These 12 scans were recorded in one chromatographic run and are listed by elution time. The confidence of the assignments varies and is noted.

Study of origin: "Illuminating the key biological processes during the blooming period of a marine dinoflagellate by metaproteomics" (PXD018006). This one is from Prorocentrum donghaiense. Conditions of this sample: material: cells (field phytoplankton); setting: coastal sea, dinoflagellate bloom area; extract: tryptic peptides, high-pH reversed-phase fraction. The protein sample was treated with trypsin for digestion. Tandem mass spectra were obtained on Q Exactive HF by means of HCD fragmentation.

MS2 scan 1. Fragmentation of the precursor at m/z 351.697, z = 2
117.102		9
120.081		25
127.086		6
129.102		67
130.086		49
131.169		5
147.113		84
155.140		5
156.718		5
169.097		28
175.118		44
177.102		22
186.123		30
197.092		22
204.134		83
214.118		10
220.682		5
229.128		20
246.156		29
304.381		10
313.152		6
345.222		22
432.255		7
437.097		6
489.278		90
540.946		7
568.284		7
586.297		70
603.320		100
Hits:
1) VNGSVAR	secure
PTMs: none | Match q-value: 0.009
Annotation:
117.102		9 <?>
120.081		25 <?>
127.086		6 <?>
129.102		67 <?>
130.086		49 <?>
131.169		5 <?>
147.113		84 <?>
155.140		5 <?>
156.718		5 <?>
169.097		28 <?>
175.118		44 <y1>
177.102		22 <?>
186.123		30 <a2>
197.092		22 <b2-NH3>
204.134		83 <?>
214.118		10 <b2>
220.682		5 <?>
229.128		20 <y2-NH3>
246.156		29 <y2>
304.381		10 <?>
313.152		6 <?>
345.222		22 <y3>
432.255		7 <y4>
437.097		6 <?>
489.278		90 <y5>
540.946		7 <?>
568.284		7 <?>
586.297		70 <y6-NH3>
603.320		100 <y6>

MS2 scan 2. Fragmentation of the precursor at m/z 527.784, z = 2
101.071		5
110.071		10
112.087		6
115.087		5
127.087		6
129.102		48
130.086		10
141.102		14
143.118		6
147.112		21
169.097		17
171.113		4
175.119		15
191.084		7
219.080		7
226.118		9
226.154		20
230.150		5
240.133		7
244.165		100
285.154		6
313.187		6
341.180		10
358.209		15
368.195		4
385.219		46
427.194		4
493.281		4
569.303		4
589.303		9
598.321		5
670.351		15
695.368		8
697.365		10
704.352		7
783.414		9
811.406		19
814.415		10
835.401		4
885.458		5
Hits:
1) RLDPSQNPK	probable
PTMs: none | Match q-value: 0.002
Annotation:
101.071		5 <immonium Q>
110.071		10 <?>
112.087		6 <immonium R-NH3>
115.087		5 <?>
127.087		6 <?>
129.102		48 <y1-H2O>
130.086		10 <y1-NH3>
141.102		14 <?>
143.118		6 <?>
147.112		21 <y1>
169.097		17 <?>
171.113		4 <?>
175.119		15 <?>
191.084		7 <?>
219.080		7 <?>
226.118		9 <?>
226.154		20 <y2-H2O>
230.150		5 <?>
240.133		7 <?>
244.165		100 <y2>
285.154		6 <b5 2+>
313.187		6 <?>
341.180		10 <y3-NH3>
358.209		15 <y3>
368.195		4 <b3-NH3>
385.219		46 <b3>
427.194		4 <internal PSQN>
493.281		4 <?>
569.303		4 <b5>
589.303		9 <?>
598.321		5 <?>
670.351		15 <y6>
695.368		8 <?>
697.365		10 <b6>
704.352		7 <?>
783.414		9 <a7>
811.406		19 <b7>
814.415		10 <?>
835.401		4 <?>
885.458		5 <?>

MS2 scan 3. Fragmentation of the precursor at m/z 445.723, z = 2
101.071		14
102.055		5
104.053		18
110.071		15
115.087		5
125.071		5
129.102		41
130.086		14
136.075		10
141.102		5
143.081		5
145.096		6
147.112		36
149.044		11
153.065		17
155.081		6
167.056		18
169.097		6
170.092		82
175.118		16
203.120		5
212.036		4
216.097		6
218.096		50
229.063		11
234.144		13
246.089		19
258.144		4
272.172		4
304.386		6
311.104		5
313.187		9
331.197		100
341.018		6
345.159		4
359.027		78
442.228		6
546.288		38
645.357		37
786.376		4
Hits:
1) NMVSQPSK	probable
PTMs: none | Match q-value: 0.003
Annotation:
101.071		14 <immonium Q>
102.055		5 <?>
104.053		18 <immonium M>
110.071		15 <?>
115.087		5 <?>
125.071		5 <?>
129.102		41 <y1-H2O>
130.086		14 <y1-NH3>
136.075		10 <?>
141.102		5 <?>
143.081		5 <?>
145.096		6 <?>
147.112		36 <y1>
149.044		11 <?>
153.065		17 <?>
155.081		6 <?>
167.056		18 <?>
169.097		6 <?>
170.092		82 <?>
175.118		16 <?>
203.120		5 <?>
212.036		4 <?>
216.097		6 <internal SQ>
218.096		50 <a2>
229.063		11 <b2-NH3>
234.144		13 <y2>
246.089		19 <b2>
258.144		4 <?>
272.172		4 <?>
304.386		6 <?>
311.104		5 <?>
313.187		9 <y3-H2O>
331.197		100 <y3>
341.018		6 <?>
345.159		4 <b3>
359.027		78 <?>
442.228		6 <y4-NH3>
546.288		38 <y5>
645.357		37 <y6>
786.376		4 <?>

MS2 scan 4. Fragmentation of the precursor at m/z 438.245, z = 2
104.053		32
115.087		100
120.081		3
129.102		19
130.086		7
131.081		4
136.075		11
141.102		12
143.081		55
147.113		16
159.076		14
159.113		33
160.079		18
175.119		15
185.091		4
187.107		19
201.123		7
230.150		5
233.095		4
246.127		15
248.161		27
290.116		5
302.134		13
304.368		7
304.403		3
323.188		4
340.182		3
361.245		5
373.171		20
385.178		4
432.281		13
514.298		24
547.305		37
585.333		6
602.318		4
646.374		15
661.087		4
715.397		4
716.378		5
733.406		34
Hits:
1) AASVDALTK	secure
PTMs: none | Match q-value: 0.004
Annotation:
104.053		32 <?>
115.087		100 <a2>
120.081		3 <?>
129.102		19 <y1-H2O>
130.086		7 <y1-NH3>
131.081		4 <internal AS-CO>
136.075		11 <?>
141.102		12 <?>
143.081		55 <b2>
147.113		16 <y1>
159.076		14 <internal AS>
159.113		33 <internal SV-CO>
160.079		18 <?>
175.119		15 <?>
185.091		4 <?>
187.107		19 <internal SV>
201.123		7 <?>
230.150		5 <y2-H2O>
233.095		4 <?>
246.127		15 <?>
248.161		27 <y2>
290.116		5 <?>
302.134		13 <internal SVD>
304.368		7 <?>
304.403		3 <?>
323.188		4 <?>
340.182		3 <?>
361.245		5 <y3>
373.171		20 <internal ASVD>
385.178		4 <?>
432.281		13 <y4>
514.298		24 <?>
547.305		37 <y5>
585.333		6 <?>
602.318		4 <?>
646.374		15 <y6>
661.087		4 <?>
715.397		4 <y7-H2O>
716.378		5 <y7-NH3>
733.406		34 <y7>

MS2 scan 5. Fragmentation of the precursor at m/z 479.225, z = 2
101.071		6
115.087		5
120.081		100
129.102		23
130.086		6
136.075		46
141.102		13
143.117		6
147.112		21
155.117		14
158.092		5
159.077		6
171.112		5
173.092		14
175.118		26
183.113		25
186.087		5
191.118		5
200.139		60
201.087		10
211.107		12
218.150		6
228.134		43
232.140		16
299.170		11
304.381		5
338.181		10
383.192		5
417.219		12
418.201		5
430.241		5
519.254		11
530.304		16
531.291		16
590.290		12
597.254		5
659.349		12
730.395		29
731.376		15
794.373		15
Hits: unidentified

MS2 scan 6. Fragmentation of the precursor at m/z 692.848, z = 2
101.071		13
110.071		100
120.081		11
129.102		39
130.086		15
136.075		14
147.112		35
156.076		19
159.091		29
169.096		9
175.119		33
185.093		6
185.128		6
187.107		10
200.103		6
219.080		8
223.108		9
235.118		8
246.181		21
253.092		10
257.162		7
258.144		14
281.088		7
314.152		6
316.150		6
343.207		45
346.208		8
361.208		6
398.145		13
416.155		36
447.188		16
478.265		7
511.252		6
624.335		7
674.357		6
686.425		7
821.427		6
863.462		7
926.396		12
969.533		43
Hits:
1) YDHPADGGLLAQK	probable
PTMs: none | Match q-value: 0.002
Annotation:
101.071		13 <immonium Q>
110.071		100 <immonium H>
120.081		11 <?>
129.102		39 <y1-H2O>
130.086		15 <y1-NH3>
136.075		14 <immonium Y>
147.112		35 <y1>
156.076		19 <?>
159.091		29 <?>
169.096		9 <internal PA>
175.119		33 <?>
185.093		6 <?>
185.128		6 <internal LA>
187.107		10 <?>
200.103		6 <internal AQ>
219.080		8 <?>
223.108		9 <?>
235.118		8 <internal HP>
246.181		21 <?>
253.092		10 <internal DH>
257.162		7 <y2-H2O>
258.144		14 <y2-NH3>
281.088		7 <?>
314.152		6 <?>
316.150		6 <?>
343.207		45 <?>
346.208		8 <y3>
361.208		6 <?>
398.145		13 <b3-H2O>
416.155		36 <b3>
447.188		16 <?>
478.265		7 <?>
511.252		6 <internal PADGGL>
624.335		7 <?>
674.357		6 <?>
686.425		7 <y7>
821.427		6 <?>
863.462		7 <?>
926.396		12 <b9>
969.533		43 <y10>

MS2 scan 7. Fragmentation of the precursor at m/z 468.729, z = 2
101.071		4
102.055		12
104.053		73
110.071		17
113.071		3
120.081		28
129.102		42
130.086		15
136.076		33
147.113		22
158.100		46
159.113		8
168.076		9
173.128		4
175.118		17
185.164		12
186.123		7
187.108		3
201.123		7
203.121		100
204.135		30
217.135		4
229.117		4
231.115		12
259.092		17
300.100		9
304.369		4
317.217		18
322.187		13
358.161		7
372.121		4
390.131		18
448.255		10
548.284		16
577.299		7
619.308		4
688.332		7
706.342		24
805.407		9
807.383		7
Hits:
1) MVEEMIGK	secure
PTMs: none | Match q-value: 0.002
Annotation:
101.071		4 <?>
102.055		12 <immonium E>
104.053		73 <immonium M>
110.071		17 <?>
113.071		3 <?>
120.081		28 <?>
129.102		42 <y1-H2O>
130.086		15 <y1-NH3>
136.076		33 <?>
147.113		22 <y1>
158.100		46 <?>
159.113		8 <?>
168.076		9 <?>
173.128		4 <?>
175.118		17 <?>
185.164		12 <?>
186.123		7 <y2-H2O>
187.108		3 <y2-NH3>
201.123		7 <internal VE-CO>
203.121		100 <a2>
204.135		30 <y2>
217.135		4 <?>
229.117		4 <internal VE>
231.115		12 <b2>
259.092		17 <internal EE>
300.100		9 <?>
304.369		4 <?>
317.217		18 <y3>
322.187		13 <?>
358.161		7 <internal VEE>
372.121		4 <internal EEM-H2O>
390.131		18 <internal EEM>
448.255		10 <y4>
548.284		16 <?>
577.299		7 <y5>
619.308		4 <?>
688.332		7 <y6-H2O>
706.342		24 <y6>
805.407		9 <y7>
807.383		7 <?>

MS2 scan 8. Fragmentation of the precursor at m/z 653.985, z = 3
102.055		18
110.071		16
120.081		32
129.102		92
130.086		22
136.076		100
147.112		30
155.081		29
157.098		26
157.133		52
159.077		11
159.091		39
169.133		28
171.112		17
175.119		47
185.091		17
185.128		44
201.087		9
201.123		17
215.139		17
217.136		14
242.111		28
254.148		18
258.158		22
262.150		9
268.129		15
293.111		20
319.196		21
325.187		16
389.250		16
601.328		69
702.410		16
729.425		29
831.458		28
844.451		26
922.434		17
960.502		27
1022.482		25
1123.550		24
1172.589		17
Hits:
1) ASTPSASWNDVDKPDTLR	probable
PTMs: none | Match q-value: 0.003
Annotation:
102.055		18 <?>
110.071		16 <?>
120.081		32 <?>
129.102		92 <?>
130.086		22 <?>
136.076		100 <?>
147.112		30 <?>
155.081		29 <?>
157.098		26 <?>
157.133		52 <?>
159.077		11 <b2>
159.091		39 <immonium W>
169.133		28 <?>
171.112		17 <?>
175.119		47 <y1>
185.091		17 <?>
185.128		44 <?>
201.087		9 <?>
201.123		17 <?>
215.139		17 <?>
217.136		14 <?>
242.111		28 <b3-H2O>
254.148		18 <?>
258.158		22 <?>
262.150		9 <?>
268.129		15 <?>
293.111		20 <?>
319.196		21 <?>
325.187		16 <?>
389.250		16 <y3>
601.328		69 <y5>
702.410		16 <?>
729.425		29 <y6>
831.458		28 <?>
844.451		26 <y7>
922.434		17 <?>
960.502		27 <?>
1022.482		25 <?>
1123.550		24 <?>
1172.589		17 <y10>

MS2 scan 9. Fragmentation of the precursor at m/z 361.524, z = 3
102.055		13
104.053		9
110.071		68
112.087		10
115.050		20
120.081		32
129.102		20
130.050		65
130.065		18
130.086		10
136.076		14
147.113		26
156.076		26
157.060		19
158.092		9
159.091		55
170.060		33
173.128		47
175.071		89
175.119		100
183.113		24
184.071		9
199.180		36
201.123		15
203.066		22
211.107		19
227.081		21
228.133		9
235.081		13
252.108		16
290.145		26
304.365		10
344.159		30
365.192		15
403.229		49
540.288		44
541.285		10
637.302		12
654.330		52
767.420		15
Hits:
1) DSLLNHIDR	secure
PTMs: none | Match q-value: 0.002
Annotation:
102.055		13 <?>
104.053		9 <?>
110.071		68 <immonium H>
112.087		10 <immonium R-NH3>
115.050		20 <?>
120.081		32 <?>
129.102		20 <?>
130.050		65 <?>
130.065		18 <?>
130.086		10 <?>
136.076		14 <?>
147.113		26 <?>
156.076		26 <?>
157.060		19 <?>
158.092		9 <y1-NH3>
159.091		55 <?>
170.060		33 <?>
173.128		47 <internal SL-CO>
175.071		89 <a2>
175.119		100 <y1>
183.113		24 <internal SL-H2O>
184.071		9 <?>
199.180		36 <?>
201.123		15 <internal SL>
203.066		22 <b2>
211.107		19 <?>
227.081		21 <?>
228.133		9 <internal LN>
235.081		13 <?>
252.108		16 <internal NH>
290.145		26 <y2>
304.365		10 <?>
344.159		30 <?>
365.192		15 <internal LNH>
403.229		49 <y3>
540.288		44 <y4>
541.285		10 <?>
637.302		12 <y5-NH3>
654.330		52 <y5>
767.420		15 <y6>

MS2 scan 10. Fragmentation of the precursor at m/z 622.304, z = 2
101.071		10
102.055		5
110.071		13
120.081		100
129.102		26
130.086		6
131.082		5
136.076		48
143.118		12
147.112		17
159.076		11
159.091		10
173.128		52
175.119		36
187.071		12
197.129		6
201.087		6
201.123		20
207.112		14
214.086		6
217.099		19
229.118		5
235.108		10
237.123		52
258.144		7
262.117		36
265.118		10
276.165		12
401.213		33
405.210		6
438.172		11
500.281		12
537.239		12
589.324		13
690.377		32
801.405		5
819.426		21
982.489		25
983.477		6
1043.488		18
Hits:
1) SLGADNWVPER	uncertain
Annotation:
101.071		10 <?>
102.055		5 <immonium E>
110.071		13 <?>
120.081		100 <?>
129.102		26 <?>
130.086		6 <?>
131.082		5 <?>
136.076		48 <?>
143.118		12 <?>
147.112		17 <?>
159.076		11 <?>
159.091		10 <immonium W>
173.128		52 <a2>
175.119		36 <y1>
187.071		12 <?>
197.129		6 <?>
201.087		6 <?>
201.123		20 <b2>
207.112		14 <?>
214.086		6 <?>
217.099		19 <?>
229.118		5 <?>
235.108		10 <?>
237.123		52 <?>
258.144		7 <b3>
262.117		36 <?>
265.118		10 <?>
276.165		12 <?>
401.213		33 <y3>
405.210		6 <?>
438.172		11 <?>
500.281		12 <y4>
537.239		12 <?>
589.324		13 <?>
690.377		32 <?>
801.405		5 <?>
819.426		21 <?>
982.489		25 <?>
983.477		6 <?>
1043.488		18 <y9>

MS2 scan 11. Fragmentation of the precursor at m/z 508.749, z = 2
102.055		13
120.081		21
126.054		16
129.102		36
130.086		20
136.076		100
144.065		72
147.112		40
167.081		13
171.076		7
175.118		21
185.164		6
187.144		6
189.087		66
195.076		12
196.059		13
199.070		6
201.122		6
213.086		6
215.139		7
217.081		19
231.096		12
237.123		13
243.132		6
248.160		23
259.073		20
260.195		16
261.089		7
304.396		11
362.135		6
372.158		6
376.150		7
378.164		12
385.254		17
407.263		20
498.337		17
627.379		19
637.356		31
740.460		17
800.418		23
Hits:
1) DTYTEFLK	probable
PTMs: none | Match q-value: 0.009
Annotation:
102.055		13 <immonium E>
120.081		21 <immonium F>
126.054		16 <?>
129.102		36 <y1-H2O>
130.086		20 <y1-NH3>
136.076		100 <immonium Y>
144.065		72 <?>
147.112		40 <y1>
167.081		13 <?>
171.076		7 <?>
175.118		21 <?>
185.164		6 <?>
187.144		6 <?>
189.087		66 <a2>
195.076		12 <?>
196.059		13 <?>
199.070		6 <b2-H2O>
201.122		6 <?>
213.086		6 <internal TE-H2O>
215.139		7 <?>
217.081		19 <b2>
231.096		12 <internal TE>
237.123		13 <?>
243.132		6 <?>
248.160		23 <?>
259.073		20 <?>
260.195		16 <y2>
261.089		7 <?>
304.396		11 <?>
362.135		6 <b3-H2O>
372.158		6 <?>
376.150		7 <?>
378.164		12 <internal TEF>
385.254		17 <?>
407.263		20 <y3>
498.337		17 <?>
627.379		19 <?>
637.356		31 <y5>
740.460		17 <?>
800.418		23 <y6>

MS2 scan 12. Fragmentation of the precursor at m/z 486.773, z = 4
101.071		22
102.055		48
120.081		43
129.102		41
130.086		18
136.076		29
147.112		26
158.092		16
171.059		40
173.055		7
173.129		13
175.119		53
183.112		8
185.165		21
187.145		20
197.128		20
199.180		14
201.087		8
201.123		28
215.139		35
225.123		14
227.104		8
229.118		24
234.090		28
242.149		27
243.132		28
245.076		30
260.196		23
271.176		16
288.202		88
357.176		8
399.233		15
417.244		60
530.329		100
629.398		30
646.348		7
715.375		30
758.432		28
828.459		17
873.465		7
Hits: unassigned